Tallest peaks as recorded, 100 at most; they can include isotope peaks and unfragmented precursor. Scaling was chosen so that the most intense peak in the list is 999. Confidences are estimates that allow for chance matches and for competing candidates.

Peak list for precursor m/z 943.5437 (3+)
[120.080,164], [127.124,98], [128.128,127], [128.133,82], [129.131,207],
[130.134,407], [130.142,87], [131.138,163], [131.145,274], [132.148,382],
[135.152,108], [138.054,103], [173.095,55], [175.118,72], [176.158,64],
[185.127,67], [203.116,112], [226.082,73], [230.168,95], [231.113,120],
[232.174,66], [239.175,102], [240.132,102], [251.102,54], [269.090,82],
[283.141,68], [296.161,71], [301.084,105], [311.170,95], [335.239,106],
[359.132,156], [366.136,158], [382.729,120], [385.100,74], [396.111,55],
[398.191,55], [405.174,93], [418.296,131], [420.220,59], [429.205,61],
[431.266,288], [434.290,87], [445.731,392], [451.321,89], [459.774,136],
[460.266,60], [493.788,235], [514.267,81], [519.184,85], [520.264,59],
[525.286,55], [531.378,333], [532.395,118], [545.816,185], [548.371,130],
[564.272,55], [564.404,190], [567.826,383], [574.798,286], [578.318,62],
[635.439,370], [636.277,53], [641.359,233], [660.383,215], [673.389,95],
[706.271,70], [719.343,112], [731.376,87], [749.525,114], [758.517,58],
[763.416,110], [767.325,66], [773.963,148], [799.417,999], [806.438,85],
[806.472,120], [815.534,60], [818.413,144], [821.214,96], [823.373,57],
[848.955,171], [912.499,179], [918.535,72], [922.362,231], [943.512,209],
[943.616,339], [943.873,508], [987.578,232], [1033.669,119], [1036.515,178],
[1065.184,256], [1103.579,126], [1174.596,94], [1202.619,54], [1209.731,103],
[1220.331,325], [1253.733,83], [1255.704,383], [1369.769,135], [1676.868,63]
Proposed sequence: [TMTpro]-IIGINGDFFANMVVDAVLAIK[TMTpro]
Certainty: high
Chemical formula: C119[13C]14H216N26[15N]4O34S | Calculated mass: 2827.6167 Da | Explained intensity: 25% | Bonds covered: 8 of 20 | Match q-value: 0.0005 | From protein: T-complex protein 1 subunit alpha (TCP1, P17987) | Location: 160-180 | Species: Homo sapiens | Stretches of unproven order: G3-N5, G6-D7, F8-V14, D15-L18
Fragment assignments: Imm-F = 120.080, reporter ion = 127.124, reporter ion = 128.128, reporter ion = 128.133, reporter ion = 129.131, reporter ion = 130.134, reporter ion = 130.142, reporter ion = 131.138, reporter ion = 131.145, reporter ion = 132.148, reporter ion = 135.152, b1 = 418.296, y1-NH3 = 434.290, y1 = 451.321, b2 = 531.378, y2 = 564.404, y3 = 635.439, b5 = 815.534, b7 = 987.578, y7 = 1033.669

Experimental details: The sample is from Homo sapiens. Digestion of the proteins employed trypsin. MS/MS on Orbitrap Astral, fragmentation by HCD.